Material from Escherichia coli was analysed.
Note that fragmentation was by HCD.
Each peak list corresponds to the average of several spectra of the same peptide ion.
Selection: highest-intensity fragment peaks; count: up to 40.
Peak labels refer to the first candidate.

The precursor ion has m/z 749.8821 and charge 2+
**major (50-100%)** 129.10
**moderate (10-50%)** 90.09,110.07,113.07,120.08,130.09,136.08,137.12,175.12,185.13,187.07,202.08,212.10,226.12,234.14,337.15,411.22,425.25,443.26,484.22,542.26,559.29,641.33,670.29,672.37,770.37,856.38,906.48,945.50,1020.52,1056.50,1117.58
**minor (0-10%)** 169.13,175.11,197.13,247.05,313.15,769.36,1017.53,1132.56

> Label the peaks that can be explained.
y1-H2O+ = 129.10 | imm(F) = 120.08 | y6+ = 670.29 | y4+ = 484.22 | y2+ = 234.14 | y8+ = 856.38 | b4+ = 443.26 | y3+ = 337.15 | y1-NH3+ = 130.09 | b2+ = 202.08 | y10+ = 1056.50 | b4-H2O+ = 425.25 | b3-NH3+ = 313.15 | y7+ = 769.36

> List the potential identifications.
1. SNKLTVSVGEFCSK - secure, 99%

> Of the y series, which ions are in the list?
y2, y3, y4, y6, y7, y8 and y10.